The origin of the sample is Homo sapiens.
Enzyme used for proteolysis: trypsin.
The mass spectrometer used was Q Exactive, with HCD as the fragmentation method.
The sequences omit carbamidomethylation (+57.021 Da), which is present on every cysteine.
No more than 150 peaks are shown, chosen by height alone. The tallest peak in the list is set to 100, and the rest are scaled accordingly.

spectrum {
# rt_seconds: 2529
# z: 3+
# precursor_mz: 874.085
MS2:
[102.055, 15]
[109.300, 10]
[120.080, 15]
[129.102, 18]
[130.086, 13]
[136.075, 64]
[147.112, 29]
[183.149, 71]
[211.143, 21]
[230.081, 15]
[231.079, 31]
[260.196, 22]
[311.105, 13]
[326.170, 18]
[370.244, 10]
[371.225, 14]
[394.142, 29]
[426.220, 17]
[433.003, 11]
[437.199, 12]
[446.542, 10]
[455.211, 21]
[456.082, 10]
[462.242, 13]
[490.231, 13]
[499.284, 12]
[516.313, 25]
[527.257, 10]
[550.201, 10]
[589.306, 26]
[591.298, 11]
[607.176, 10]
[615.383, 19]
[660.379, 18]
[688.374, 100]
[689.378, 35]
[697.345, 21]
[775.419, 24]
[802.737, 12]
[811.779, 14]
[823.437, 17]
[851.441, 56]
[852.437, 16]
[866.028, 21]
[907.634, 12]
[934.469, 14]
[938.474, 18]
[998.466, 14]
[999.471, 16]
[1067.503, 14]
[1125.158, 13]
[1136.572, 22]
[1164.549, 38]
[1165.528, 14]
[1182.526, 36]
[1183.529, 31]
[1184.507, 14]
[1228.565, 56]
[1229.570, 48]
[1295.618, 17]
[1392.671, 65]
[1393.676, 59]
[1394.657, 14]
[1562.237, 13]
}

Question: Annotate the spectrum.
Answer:
- 147.112: y1 +K
- 260.196: y2 +L
- 516.313: y4 +QQ
- 615.383: y5 +V
- 775.419: y6 +C
- 938.474: y7 +Y
- 1067.503: y8 +E
- 1182.526: y9 +D
- 1295.618: y10 +I
- 1392.671: y11 +P
- 490.231: b4
- 589.306: b5 +V
- 688.374: b6 +V
- 851.441: b7 +Y
- 426.220: b7 2+
- 998.466: b8 +M[+15.9949]
- 1228.565: b10 +TE
- 129.102: y1-H2O
- 130.086: y1-NH3
- 370.244: y3-H2O
- 371.225: y3-NH3
- 499.284: y4-NH3
- 1164.549: y9-H2O
- 1165.528: y9-NH3
- 934.469: b8-CH4SO
- 462.242: a4
- 660.379: a6
- 823.437: a7
- 183.149: int. PI-CO
- 211.143: int. PI
- 311.105: int. YM[+15.9949]
- 326.170: int. PID
- 455.211: int. EPID
- 102.055: E immonium
- 120.080: F immonium
- 136.075: Y immonium
- 689.378: b6 isotope
- 999.471: b8 isotope
- 1183.529: y9 isotope
- 1229.570: b10 isotope
- 1393.676: y11 isotope

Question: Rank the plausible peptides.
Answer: RGFEVVYM[+15.9949]TEPIDEYCVQQLK
Match confidence: firm, 99%
Not ruled out: -

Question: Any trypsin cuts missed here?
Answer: Yes: after R1 (1 in all).

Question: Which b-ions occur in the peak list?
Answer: b4, b5, b6, b7, b8 and b10.

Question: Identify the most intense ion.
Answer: That peak, m/z 688.374, is b6: the first 6 residues (RGFEVV), charge 1+.

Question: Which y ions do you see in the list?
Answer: y1, y2, y4, y5, y6, y7, y8, y9, y10 and y11.